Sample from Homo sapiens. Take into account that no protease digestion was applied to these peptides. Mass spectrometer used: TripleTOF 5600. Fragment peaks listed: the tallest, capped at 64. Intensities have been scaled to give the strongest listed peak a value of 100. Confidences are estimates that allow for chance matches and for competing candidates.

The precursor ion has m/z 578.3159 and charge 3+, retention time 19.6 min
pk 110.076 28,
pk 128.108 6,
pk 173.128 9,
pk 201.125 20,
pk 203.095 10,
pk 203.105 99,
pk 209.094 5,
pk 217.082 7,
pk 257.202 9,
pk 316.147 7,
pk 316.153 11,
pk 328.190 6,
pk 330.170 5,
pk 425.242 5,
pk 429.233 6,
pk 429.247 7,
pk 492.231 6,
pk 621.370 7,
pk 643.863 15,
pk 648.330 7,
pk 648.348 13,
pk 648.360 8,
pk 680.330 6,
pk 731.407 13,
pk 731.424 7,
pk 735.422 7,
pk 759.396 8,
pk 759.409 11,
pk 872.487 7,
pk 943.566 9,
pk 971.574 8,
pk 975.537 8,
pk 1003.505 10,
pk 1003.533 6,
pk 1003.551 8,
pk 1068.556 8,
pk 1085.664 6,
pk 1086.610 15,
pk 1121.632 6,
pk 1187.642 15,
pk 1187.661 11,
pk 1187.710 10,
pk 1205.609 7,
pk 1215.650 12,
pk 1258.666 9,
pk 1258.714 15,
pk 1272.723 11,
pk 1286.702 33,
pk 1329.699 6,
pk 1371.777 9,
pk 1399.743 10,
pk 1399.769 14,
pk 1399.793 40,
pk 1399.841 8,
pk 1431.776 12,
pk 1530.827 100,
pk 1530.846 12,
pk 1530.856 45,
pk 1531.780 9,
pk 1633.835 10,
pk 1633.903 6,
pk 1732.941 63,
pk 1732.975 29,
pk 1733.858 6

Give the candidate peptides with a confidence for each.
1. VTDLVHNTRIHLMPS - 99%

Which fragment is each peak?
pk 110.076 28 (unassigned),
pk 128.108 6 (unassigned),
pk 173.128 9 (a2),
pk 201.125 20 (b2),
pk 203.095 10 (unassigned),
pk 203.105 99 (y2),
pk 209.094 5 (unassigned),
pk 217.082 7 (unassigned),
pk 257.202 9 (unassigned),
pk 316.147 7 (unassigned),
pk 316.153 11 (b3),
pk 328.190 6 (internal DLV),
pk 330.170 5 (internal TDL),
pk 425.242 5 (unassigned),
pk 429.233 6 (b4),
pk 429.247 7 (unassigned),
pk 492.231 6 (unassigned),
pk 621.370 7 (unassigned),
pk 643.863 15 (b11²⁺),
pk 648.330 7 (unassigned),
pk 648.348 13 (unassigned),
pk 648.360 8 (unassigned),
pk 680.330 6 (unassigned),
pk 731.407 13 (unassigned),
pk 731.424 7 (unassigned),
pk 735.422 7 (unassigned),
pk 759.396 8 (unassigned),
pk 759.409 11 (unassigned),
pk 872.487 7 (unassigned),
pk 943.566 9 (unassigned),
pk 971.574 8 (unassigned),
pk 975.537 8 (unassigned),
pk 1003.505 10 (unassigned),
pk 1003.533 6 (unassigned),
pk 1003.551 8 (unassigned),
pk 1068.556 8 (y9),
pk 1085.664 6 (unassigned),
pk 1086.610 15 (unassigned),
pk 1121.632 6 (unassigned),
pk 1187.642 15 (y10-H2O),
pk 1187.661 11 (unassigned),
pk 1187.710 10 (unassigned),
pk 1205.609 7 (y10),
pk 1215.650 12 (unassigned),
pk 1258.666 9 (unassigned),
pk 1258.714 15 (a11),
pk 1272.723 11 (unassigned),
pk 1286.702 33 (b11),
pk 1329.699 6 (unassigned),
pk 1371.777 9 (a12),
pk 1399.743 10 (unassigned),
pk 1399.769 14 (b12),
pk 1399.793 40 (unassigned),
pk 1399.841 8 (unassigned),
pk 1431.776 12 (unassigned),
pk 1530.827 100 (b13),
pk 1530.846 12 (unassigned),
pk 1530.856 45 (unassigned),
pk 1531.780 9 (unassigned),
pk 1633.835 10 (y14),
pk 1633.903 6 (unassigned),
pk 1732.941 63 (p),
pk 1732.975 29 (unassigned),
pk 1733.858 6 (unassigned)